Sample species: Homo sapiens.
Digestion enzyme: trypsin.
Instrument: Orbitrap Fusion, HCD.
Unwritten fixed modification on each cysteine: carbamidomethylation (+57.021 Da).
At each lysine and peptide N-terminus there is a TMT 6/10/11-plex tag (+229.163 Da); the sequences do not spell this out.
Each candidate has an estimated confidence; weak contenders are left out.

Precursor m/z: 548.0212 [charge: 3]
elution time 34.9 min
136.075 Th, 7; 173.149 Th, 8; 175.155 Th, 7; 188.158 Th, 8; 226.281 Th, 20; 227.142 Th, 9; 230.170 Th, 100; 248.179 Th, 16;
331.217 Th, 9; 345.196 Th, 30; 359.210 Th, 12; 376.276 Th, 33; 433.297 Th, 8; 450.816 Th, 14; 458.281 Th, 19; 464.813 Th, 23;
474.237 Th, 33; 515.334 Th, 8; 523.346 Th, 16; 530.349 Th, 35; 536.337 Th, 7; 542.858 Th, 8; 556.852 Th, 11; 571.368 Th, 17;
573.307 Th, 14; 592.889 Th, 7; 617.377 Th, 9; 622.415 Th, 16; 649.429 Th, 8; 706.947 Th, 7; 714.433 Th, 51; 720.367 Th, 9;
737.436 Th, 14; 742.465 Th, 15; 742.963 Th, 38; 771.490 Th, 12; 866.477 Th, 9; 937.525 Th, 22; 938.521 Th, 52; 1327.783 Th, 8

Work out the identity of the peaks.
mz,ion
230.170,cleaved tag
345.196,b1
376.276,y1
433.297,y2
458.281,b2
464.813,b4²⁺
530.349,y3
556.852,b6²⁺
571.368,b3
592.889,y7²⁺
617.377,y4
649.429,y8²⁺
714.433,y5

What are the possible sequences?
DILKPSPGK (confidence 0.99)

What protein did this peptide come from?
Sodium- and chloride-dependent taurine transporter (SLC6A6, P31641), residues 16 to 24.

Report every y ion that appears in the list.
y1, y2, y3, y4, y5, y7 and y8.